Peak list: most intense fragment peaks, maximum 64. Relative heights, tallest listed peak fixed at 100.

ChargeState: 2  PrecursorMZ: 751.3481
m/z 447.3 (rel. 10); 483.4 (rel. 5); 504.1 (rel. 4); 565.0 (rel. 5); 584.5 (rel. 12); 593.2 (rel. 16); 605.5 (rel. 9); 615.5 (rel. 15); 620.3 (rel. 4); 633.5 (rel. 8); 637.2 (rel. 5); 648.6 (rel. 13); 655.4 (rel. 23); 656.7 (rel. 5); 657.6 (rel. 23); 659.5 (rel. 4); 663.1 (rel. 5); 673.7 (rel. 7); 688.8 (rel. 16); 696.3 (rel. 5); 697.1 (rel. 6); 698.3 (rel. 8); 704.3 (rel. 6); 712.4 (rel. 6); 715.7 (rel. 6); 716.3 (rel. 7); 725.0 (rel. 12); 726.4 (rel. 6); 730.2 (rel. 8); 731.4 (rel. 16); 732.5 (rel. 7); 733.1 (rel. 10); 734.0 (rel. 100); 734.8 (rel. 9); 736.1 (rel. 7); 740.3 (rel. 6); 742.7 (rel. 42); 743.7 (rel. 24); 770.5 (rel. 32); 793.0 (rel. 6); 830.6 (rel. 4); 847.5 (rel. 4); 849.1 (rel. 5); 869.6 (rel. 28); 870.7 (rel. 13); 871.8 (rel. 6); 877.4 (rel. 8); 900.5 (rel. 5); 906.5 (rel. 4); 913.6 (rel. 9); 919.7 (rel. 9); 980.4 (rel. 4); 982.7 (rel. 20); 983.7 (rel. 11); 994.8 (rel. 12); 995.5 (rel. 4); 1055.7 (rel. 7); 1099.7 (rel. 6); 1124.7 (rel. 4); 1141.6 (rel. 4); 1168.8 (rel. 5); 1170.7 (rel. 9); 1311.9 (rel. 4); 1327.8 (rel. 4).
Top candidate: STESDLVDAHNSAR (very high)
Mods: none; Chemical formula: C59H96N20O26; Theoretical neutral mass: 1500.6805 Da; Bond coverage: 9 of 13; Neutral mass: 1500.682 Da; Termini: one end was not made by the enzyme; Residues the ladder does not order: S1-T2, S4-D5, N11-A13
Assigned peaks: y4 = 447.3; y5 = 584.5; y11^2 = 593.2; b6-H2O = 615.5; b6 = 633.5; y12-H2O^2 = 648.6; y6 = 655.4; y12^2 = 657.6; b7 = 732.5; precursor-H2O^2 = 742.7; y7 = 770.5; b8 = 847.5; y8 = 869.6; y8 iso1 = 870.7; b9-H2O = 900.5; y9 = 982.7; y9 iso1 = 983.7; b10 = 1055.7; a11 = 1141.6; b13 = 1327.8

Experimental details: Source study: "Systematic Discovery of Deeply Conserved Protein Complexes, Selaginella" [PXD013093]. Organism(s): Selaginella moellendorffii. Sample details: run type: fraction series; material: green tissue; extract: native protein extract, size exclusion chromatography; fraction: SEC fraction 40. Proteins were digested with trypsin. The mass spectrometer used for acquisition was Orbitrap Fusion Lumos. Fragment masses are of low resolution, good to about 0.5 m/z.